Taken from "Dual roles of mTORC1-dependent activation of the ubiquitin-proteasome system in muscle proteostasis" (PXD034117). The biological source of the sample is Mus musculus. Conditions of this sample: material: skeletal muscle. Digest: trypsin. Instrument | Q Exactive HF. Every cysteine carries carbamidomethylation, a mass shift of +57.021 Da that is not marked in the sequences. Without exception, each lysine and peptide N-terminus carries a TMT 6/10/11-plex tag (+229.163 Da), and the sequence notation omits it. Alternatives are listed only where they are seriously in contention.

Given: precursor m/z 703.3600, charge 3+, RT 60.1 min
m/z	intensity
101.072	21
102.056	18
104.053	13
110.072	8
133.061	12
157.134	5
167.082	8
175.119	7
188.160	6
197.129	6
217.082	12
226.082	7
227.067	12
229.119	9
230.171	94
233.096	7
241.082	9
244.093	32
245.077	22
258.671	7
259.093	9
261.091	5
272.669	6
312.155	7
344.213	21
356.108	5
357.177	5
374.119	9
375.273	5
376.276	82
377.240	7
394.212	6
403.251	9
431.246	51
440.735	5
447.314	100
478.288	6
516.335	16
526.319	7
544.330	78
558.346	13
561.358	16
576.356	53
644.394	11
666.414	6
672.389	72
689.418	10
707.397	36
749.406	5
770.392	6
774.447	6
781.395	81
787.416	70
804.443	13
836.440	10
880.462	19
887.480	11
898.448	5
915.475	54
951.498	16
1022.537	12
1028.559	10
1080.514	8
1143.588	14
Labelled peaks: 376.276 y1+ +K; 447.314 y2+ +A; 576.356 y3+ +E; 707.397 y4+ +M; 836.440 y5+ +E; 1080.514 y7+ +DE; 344.213 b1+ +N; 431.246 b2+ +S; 544.330 b3+ +L; 672.389 b4+ +Q; 787.416 b5+ +D; 915.475 b6+ +Q; 1028.559 b7+ +L; 1143.588 b8+ +D; 558.346 y3-H2O+; 526.319 b3-H2O+; 770.392 b5-NH3+; 898.448 b6-NH3+; 403.251 a2+; 516.335 a3+; 644.394 a4+; 887.480 a6+; 217.082 internal DE-CO; 227.067 internal DE-H2O; 229.119 internal LD; 233.096 internal EM-CO; 241.082 internal EE-H2O; 244.093 internal QD; 245.077 internal DE; 259.093 internal EE; 261.091 internal EM; 356.108 internal DEE-H2O; 357.177 internal LQD; 374.119 internal DEE; 101.072 imm Q; 102.056 imm E; 104.053 imm M; 230.171 whole tag
Best match: NSLQDQLDEEMEAK (very high)
Mods: only the fixed ones
Chemical formula: C82[13C]8H148N20[15N]2O33S
Error: +3.4 ppm
Cleavages seen: 13 of 13
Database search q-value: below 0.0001
From protein: Myosin-11 (Myh11, O08638)
Position in protein: 1346-1359
Measured neutral mass: 2107.058 Da